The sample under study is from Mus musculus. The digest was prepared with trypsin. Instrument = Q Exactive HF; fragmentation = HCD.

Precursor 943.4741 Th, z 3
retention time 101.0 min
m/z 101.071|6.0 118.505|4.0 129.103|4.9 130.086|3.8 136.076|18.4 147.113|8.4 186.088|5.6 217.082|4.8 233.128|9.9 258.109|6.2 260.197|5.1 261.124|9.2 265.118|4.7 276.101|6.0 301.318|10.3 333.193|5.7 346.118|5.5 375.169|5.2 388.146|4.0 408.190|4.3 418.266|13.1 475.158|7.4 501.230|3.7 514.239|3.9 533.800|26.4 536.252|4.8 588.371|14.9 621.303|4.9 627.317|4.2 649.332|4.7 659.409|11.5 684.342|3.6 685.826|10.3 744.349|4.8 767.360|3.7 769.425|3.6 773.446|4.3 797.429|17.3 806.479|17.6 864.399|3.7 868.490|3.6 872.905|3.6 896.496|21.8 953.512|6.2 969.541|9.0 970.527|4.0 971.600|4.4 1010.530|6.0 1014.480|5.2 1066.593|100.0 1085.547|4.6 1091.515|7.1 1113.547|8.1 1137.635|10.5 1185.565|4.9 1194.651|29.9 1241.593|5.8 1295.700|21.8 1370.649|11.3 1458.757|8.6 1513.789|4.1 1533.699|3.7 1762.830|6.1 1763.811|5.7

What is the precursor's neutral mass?
2827.400 Da; that is (m/z − 1.00728) times 3.

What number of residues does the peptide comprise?
The peptide is 28 residues long.

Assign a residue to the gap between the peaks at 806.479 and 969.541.
The peaks are 163.062 apart, matching tyrosine (Y) with residue mass 163.063.

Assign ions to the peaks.
147.113: y1 +K
260.197: y2 +L
418.266: y4 +SA
588.371: y6 +GI
659.409: y7 +A
806.479: y8 +F
969.541: y9 +Y
1066.593: y10 +P
533.800: y10^2+
1137.635: y11 +A
1194.651: y12 +G
1295.700: y13 +T
1458.757: y14 +Y
186.088: b2 +GQ
514.239: b5 +DGR
627.317: b6 +I
684.342: b7 +G
797.429: b8 +I
896.496: b9 +V
953.512: b10 +G
1010.530: b11 +G
1113.547: b12 +C
621.303: b13^2+ +Q
1370.649: b14 +E
685.826: b14^2+
1533.699: b15 +Y
767.360: b15^2+
1762.830: b18 +TGA
129.103: y1-H2O
130.086: y1-NH3
872.905: b18-H2O^2+
1085.547: a12
233.128: PY-CO internal
258.109: QE internal
261.124: PY internal
265.118: YT internal
346.118: GGCQ internal
408.190: PYF internal
536.252: PYFAG internal
649.332: PYFAGI internal
101.071: Imm-Q
136.076: Imm-Y

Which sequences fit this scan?
GQDGRIGIVGGCQEYTGAPYFAGISALK (99%)

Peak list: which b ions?
b2, b5, b6, b7, b8, b9, b10, b11, b12, b13, b14, b15 and b18.